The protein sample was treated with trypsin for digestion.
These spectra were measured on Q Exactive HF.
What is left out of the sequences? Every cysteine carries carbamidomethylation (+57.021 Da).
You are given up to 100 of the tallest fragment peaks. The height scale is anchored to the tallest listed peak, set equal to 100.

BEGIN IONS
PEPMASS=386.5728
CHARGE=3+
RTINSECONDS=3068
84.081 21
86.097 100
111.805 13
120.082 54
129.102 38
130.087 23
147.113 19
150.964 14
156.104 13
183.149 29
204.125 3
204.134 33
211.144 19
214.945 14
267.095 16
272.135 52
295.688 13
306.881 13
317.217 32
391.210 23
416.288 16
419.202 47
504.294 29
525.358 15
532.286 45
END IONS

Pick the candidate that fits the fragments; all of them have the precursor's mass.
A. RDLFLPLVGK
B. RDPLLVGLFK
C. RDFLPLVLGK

RDFLPLVLGK, option C.

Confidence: confident, 99%
Explained peaks:
ion	m/z
y1	147.11
y2	204.13
y3	317.22
y4	416.29
b2	272.14
b3	419.20
b4	532.29
y1-H2O	129.10
y1-NH3	130.09
a3	391.21
a4	504.29
int. LP-CO	183.15
int. LP	211.14
immonium K-NH3	84.08
immonium L/I	86.10
immonium F	120.08